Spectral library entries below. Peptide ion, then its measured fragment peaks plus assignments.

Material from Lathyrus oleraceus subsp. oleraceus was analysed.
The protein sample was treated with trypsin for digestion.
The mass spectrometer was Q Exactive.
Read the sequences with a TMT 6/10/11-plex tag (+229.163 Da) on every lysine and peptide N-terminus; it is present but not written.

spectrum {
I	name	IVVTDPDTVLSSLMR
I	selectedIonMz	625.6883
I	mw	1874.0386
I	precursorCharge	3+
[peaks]
(112.087;2) "Imm-R-NH3"
(115.087;1)
(116.071;2)
(120.081;6)
(136.076;2)
(155.118;3)
(158.092;6) "y1-NH3"
(167.082;2)
(169.134;2)
(171.076;2)
(173.128;10) "internal VT-CO"
(173.150;2)
(174.070;5)
(175.119;24) "y1"
(183.113;3) "internal VT-H2O"
(185.092;8) "internal DP-CO"
(185.165;2) "internal VL-CO"
(195.077;2)
(199.072;2) "internal TD-H2O"
(201.123;7) "internal VT"
(213.087;31) "internal DP"
(213.159;1) "internal VL"
(217.082;4) "internal TD"
(217.137;2)
(230.170;32) "whole tag"
(252.134;3)
(253.247;17)
(255.253;14)
(257.260;9)
(259.267;7)
(268.129;2)
(270.108;3)
(270.131;2)
(270.145;19)
(286.140;2)
(288.155;5) "y5-H2O++"
(289.133;13) "y2-NH3"
(296.124;24) "internal TDP-H2O"
(298.140;3)
(306.159;5) "y2"
(308.159;2)
(312.718;2)
(314.134;8) "internal TDP"
(315.259;21) "a1"
(315.277;1)
(326.171;1)
(328.113;2) "internal DPD"
(342.270;2)
(343.254;39) "b1"
(367.198;3)
(376.276;2)
(383.230;2)
(384.206;1)
(395.193;3)
(402.216;3) "y3-NH3"
(411.151;2)
(414.328;4) "a2"
(419.244;4) "y3"
(430.287;2)
(442.291;2)
(442.322;55) "b2"
(489.249;4) "y4-NH3"
(490.323;1)
(506.276;10) "y4"
(513.398;3) "a3"
(541.391;32) "b3"
(561.288;1)
(575.297;2) "y5-H2O"
(593.307;39) "y5"
(598.412;2)
(614.442;2) "a4"
(627.846;1)
(642.438;15) "b4"
(685.480;4)
(688.381;5) "y6-H2O"
(699.383;2)
(706.391;51) "y6"
(713.440;1)
(733.332;2)
(739.456;7) "b5-H2O"
(756.463;2)
(757.466;100) "b5"
(798.458;2)
(805.460;12) "y7"
(817.435;2)
(819.480;2)
(888.480;2)
(906.508;10) "y8"
(926.512;3)
(969.549;13) "b7"
(1003.526;3) "y9-H2O"
(1021.537;4) "y9"
(1052.581;7) "b8-H2O"
(1070.599;1) "b8"
(1235.477;2)
(1598.704;2)
(1692.014;2)
(1773.046;2)
(1785.679;2)
(1825.263;2)
}
Confidence in the match: 0.99

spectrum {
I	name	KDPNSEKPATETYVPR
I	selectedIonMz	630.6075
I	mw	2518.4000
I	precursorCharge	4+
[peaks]
(112.087;2) "Imm-R-NH3"
(115.087;2)
(136.076;7) "Imm-Y"
(140.082;3)
(141.102;1)
(157.108;1) "y1-H2O"
(158.092;2) "y1-NH3"
(169.097;2)
(173.150;2)
(175.119;6) "y1"
(176.159;1)
(186.153;2)
(188.159;1)
(212.103;1)
(212.139;1)
(230.151;1)
(230.170;27) "whole tag"
(247.196;2)
(253.248;77)
(255.145;10) "y2-NH3"
(255.252;60)
(257.260;35)
(259.268;20)
(270.144;1) "internal PAT"
(272.172;10) "y2"
(309.244;1)
(313.243;2)
(315.257;2)
(351.230;4)
(352.253;1)
(371.240;2) "y3"
(432.312;2)
(443.280;1)
(473.291;1)
(482.226;1)
(534.304;3) "y4"
(543.000;1)
(543.325;2)
(545.329;4)
(547.339;13)
(559.432;6) "a1"
(565.316;3) "b6++"
(573.332;1)
(587.429;6) "b1"
(626.857;1)
(635.303;1)
(635.351;9) "y5"
(642.366;2)
(657.037;2)
(663.298;1) "internal PATETY"
(665.883;2)
(667.387;1)
(695.898;2) "y10++"
(702.454;100) "b2"
(712.492;1)
(764.396;2) "y6"
(783.429;1)
(785.435;6) "internal PNSEK"
(788.099;3)
(860.958;1) "y13++"
(865.445;4) "y7"
(865.612;3)
(865.977;1)
(900.482;2) "y14-H2O++"
(913.550;5) "b4"
(936.480;2) "y8"
(972.587;2)
(974.510;1)
(989.517;3)
(1033.531;23) "y9"
(1036.556;1)
(1052.797;1)
(1101.630;5)
(1103.094;1)
(1106.093;2)
(1130.628;1)
(1146.654;2)
(1183.618;1)
(1186.152;1)
(1331.763;4)
(1452.752;1)
(1458.886;3) "a7"
(1486.885;7) "b7"
(1606.862;4) "y12"
(1645.800;1)
(1662.823;4)
(1678.213;1)
(1790.591;1)
(1817.959;20) "y14"
(1852.305;2)
(1852.572;2)
(1857.064;3) "a11"
(1885.064;5) "b11"
(1958.113;5) "a12"
(1975.241;2)
(1986.112;3) "b12"
(1991.272;2)
(2363.286;18)
(2366.297;3)
(2519.387;14)
}
Confidence in the match: 0.99

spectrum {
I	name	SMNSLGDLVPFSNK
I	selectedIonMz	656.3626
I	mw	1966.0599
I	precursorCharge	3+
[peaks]
(110.072;8)
(120.081;12) "Imm-F"
(136.076;5)
(169.133;2)
(173.128;2) "internal SL-CO"
(173.150;2)
(175.119;3)
(175.156;2)
(186.153;2)
(188.160;2)
(201.123;2) "internal SL"
(217.133;20) "internal PF-CO"
(230.170;40) "whole tag"
(235.118;2)
(245.129;5) "internal PF"
(248.181;2)
(253.248;42)
(255.255;42)
(257.261;38)
(259.267;25)
(273.212;1)
(286.139;1) "internal LGD"
(287.192;2)
(289.207;2) "a1"
(301.244;2)
(311.165;1)
(313.244;2)
(315.259;1)
(316.157;3)
(317.175;2)
(317.202;6) "b1"
(325.162;2)
(329.239;1)
(330.269;2)
(332.159;2) "internal PFS"
(343.254;2)
(344.213;1)
(349.243;1)
(351.311;2)
(359.194;3)
(376.275;18) "y1"
(377.237;1)
(411.239;3) "y5++"
(420.248;3) "a2"
(420.279;1)
(430.235;1) "b2-H2O"
(447.313;1)
(448.242;7) "b2"
(465.269;2)
(473.293;2) "y2-NH3"
(475.254;1)
(489.359;1)
(490.319;12) "y2"
(534.290;3) "a3"
(559.341;1) "y3-H2O"
(560.318;2)
(562.285;15) "b3"
(576.349;1)
(577.304;1)
(577.350;36) "y3"
(621.322;6) "a4"
(625.384;1)
(631.307;9) "b4-H2O"
(649.317;31) "b4"
(667.351;1)
(670.435;2)
(677.088;1)
(686.438;2)
(706.410;1) "y4-H2O"
(712.668;2)
(715.457;1)
(717.376;2)
(724.418;18) "y4"
(734.406;4) "a5"
(741.470;2)
(762.398;9) "b5"
(776.451;2)
(794.361;1)
(802.475;1)
(803.457;1) "y5-H2O"
(804.443;2) "y5-NH3"
(819.422;4) "b6"
(821.472;43) "y5"
(836.450;1)
(862.463;3)
(916.435;2) "b7-H2O"
(917.428;4) "b7-NH3"
(933.454;2)
(934.450;100) "b7"
(937.449;1)
(963.532;1)
(968.709;2)
(1019.538;2) "a8"
(1047.536;9) "b8"
(1176.855;2)
(1380.527;2)
(1543.992;2)
(1663.715;2)
(1852.460;2)
(1852.987;3)
}
Confidence in the match: 0.99

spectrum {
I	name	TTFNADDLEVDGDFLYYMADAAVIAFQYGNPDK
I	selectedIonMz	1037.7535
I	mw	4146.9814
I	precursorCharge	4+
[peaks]
(114.599;3)
(120.081;36) "Imm-F"
(136.076;30) "Imm-Y"
(136.728;3)
(140.728;3)
(141.102;9)
(142.804;3)
(143.204;3)
(152.001;3)
(158.045;10)
(159.091;8)
(169.097;19)
(171.698;3)
(173.056;6)
(176.159;4)
(180.352;4)
(181.005;3)
(183.113;4)
(184.067;3)
(184.575;3)
(190.241;4)
(197.488;4)
(201.123;11)
(206.288;4)
(206.492;7)
(211.107;4)
(211.747;4)
(215.066;6)
(216.098;4)
(230.170;48) "whole tag"
(235.108;4)
(240.134;10)
(242.150;5) "internal AAV"
(243.134;6)
(249.159;5)
(253.247;50)
(255.255;35)
(257.262;31)
(258.108;10) "internal ADA"
(259.269;29)
(274.120;6)
(277.843;4)
(284.087;9)
(288.083;10) "internal DGD"
(289.735;4)
(294.681;7) "y3++"
(299.140;7)
(302.098;11) "internal ADD"
(312.082;16)
(318.111;7) "internal MAD"
(320.124;5) "internal GDF"
(329.145;8) "internal ADAA"
(330.093;79)
(331.217;8) "b1"
(350.131;5)
(357.178;6) "internal DAAV"
(368.193;30)
(376.275;84) "y1"
(387.151;9) "internal VDGD"
(415.182;30) "internal ADDL"
(428.214;7)
(432.150;6)
(432.266;13) "b2"
(440.225;5)
(443.177;74)
(458.176;6) "internal YYM"
(481.276;14)
(491.302;11) "y2"
(523.344;57)
(542.245;31)
(579.333;12) "b3"
(588.353;60) "y3"
(618.797;10)
(636.426;41)
(661.949;6)
(693.377;22) "b4"
(702.398;10) "y4"
(749.513;21)
(759.418;34) "y5"
(764.417;14) "b5"
(877.568;9)
(879.440;14) "b6"
(922.487;13) "y6"
(948.605;8)
(994.469;100) "b7"
(1107.551;30) "b8"
(1116.697;76)
(1176.815;7)
(1236.591;33) "b9"
(1261.541;7)
(1268.641;8) "y9"
(1750.318;7)
(2322.257;8)
(2848.260;8)
(3326.351;13)
(5000.000;17)
}
Confidence in the match: 0.99

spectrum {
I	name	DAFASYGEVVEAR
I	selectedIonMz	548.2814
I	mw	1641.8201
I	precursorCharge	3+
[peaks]
(115.087;3)
(116.071;4)
(119.049;7)
(120.081;32) "Imm-F"
(136.076;100) "Imm-Y"
(141.066;4) "internal AS-H2O"
(155.082;2)
(158.092;14) "y1-NH3"
(159.076;7) "internal AS"
(170.045;4)
(171.149;6) "internal VV-CO"
(173.092;2) "internal EA-CO"
(173.150;2)
(175.119;31) "y1"
(183.113;5)
(186.124;1)
(187.071;15) "internal GE"
(187.108;1)
(188.071;1)
(188.160;2)
(193.097;2) "internal YG-CO"
(199.144;4) "internal VV"
(201.087;2) "internal EA"
(201.123;7) "internal EV-CO"
(221.092;5) "internal YG"
(223.108;14) "internal SY-CO"
(223.167;4)
(227.125;3)
(229.118;11) "internal EV"
(229.130;10) "y2-NH3"
(230.170;22) "whole tag"
(245.181;2)
(246.156;46) "y2"
(247.197;2)
(251.102;2) "internal SY"
(253.249;18)
(255.257;18)
(257.259;20)
(258.145;2)
(259.266;26)
(273.212;5)
(286.139;13) "internal GEV"
(297.156;2)
(301.244;2)
(308.125;2) "internal SYG"
(312.178;4)
(317.202;2) "a1"
(328.187;2) "internal EVV"
(329.238;4)
(340.161;8)
(343.254;3)
(345.197;30) "b1"
(345.225;3)
(350.134;3) "internal YGE"
(351.312;3)
(357.190;2) "y3-H2O"
(358.172;3) "y3-NH3"
(361.191;1)
(375.198;16) "y3"
(376.276;8)
(385.208;2) "internal GEVV"
(388.239;18) "a2"
(416.234;63) "b2"
(428.307;7)
(446.245;5)
(457.239;2) "y4-NH3"
(457.297;4)
(463.307;9)
(474.267;29) "y4"
(474.323;1)
(517.280;5)
(527.376;3)
(528.334;2)
(531.295;3)
(535.308;27) "a3"
(563.302;80) "b3"
(573.335;29) "y5"
(606.345;10) "a4"
(634.339;59) "b4"
(646.326;2)
(677.382;1)
(684.370;2) "y6-H2O"
(691.363;2)
(693.377;13) "a5"
(702.379;7) "y6"
(703.361;45) "b5-H2O"
(721.371;39) "b5"
(741.387;1) "y7-H2O"
(742.381;2)
(759.399;43) "y7"
(761.352;13)
(838.432;4)
(856.437;1)
(866.426;2) "b6-H2O"
(883.501;2)
(922.463;6) "y8"
(941.459;6) "b7"
(1010.500;2)
(1042.511;3)
(1070.507;3) "b8"
}
Confidence in the match: 0.99